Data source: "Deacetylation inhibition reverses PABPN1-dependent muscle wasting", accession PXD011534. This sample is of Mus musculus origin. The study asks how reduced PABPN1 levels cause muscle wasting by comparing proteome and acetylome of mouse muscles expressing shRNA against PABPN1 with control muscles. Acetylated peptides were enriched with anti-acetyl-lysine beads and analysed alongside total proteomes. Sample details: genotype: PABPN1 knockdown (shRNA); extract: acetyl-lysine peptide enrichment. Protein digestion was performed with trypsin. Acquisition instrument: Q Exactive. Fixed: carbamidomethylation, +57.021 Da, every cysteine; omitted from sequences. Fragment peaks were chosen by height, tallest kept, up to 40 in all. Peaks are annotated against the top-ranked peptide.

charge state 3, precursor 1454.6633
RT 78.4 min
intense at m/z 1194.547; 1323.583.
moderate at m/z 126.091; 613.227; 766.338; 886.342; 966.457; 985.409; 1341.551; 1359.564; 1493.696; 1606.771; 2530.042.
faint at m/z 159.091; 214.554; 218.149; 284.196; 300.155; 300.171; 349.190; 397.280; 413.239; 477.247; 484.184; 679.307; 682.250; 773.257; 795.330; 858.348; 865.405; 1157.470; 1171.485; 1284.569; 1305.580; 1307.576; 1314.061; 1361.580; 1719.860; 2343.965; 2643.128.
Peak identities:
1194.55: y11
1323.58: y12
766.34: y7
1493.70: y13
1341.55: b11-18
1359.56: b11
2530.04: b20
1606.77: y14
966.46: y9
126.09: imm K(ac)-17
613.23: int. PPCEE
1305.58: y12-18
2643.13: b21
773.26: int. PPCEEC
477.25: y4
159.09: imm W
679.31: y6
865.41: y8
2343.97: b19
484.18: int. PPCE
284.20: int. LK[Acetyl]
300.17: int. WL
397.28: int. LLK[Acetyl]
300.16: int. K[Acetyl]E
349.19: y3
218.15: y2
413.24: int. LK[Acetyl]E
1719.86: y15
1157.47: b9
Likeliest peptide: DYWTYHGSFTTPPCEECIVWLLLK[Acetyl]EPMTVSSDQMAK
Probability: 0.90
Mods: acetylation on K24; Elemental formula: C196H289N45O60S4; Error: -3.4 ppm; Explained intensity: 83%; Backbone bonds with an ion: 16 of 35; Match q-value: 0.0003; Protein: Carbonic anhydrase 3 (Ca3, P16015); Organism: Mus musculus; Observed mass: 4360.968 Da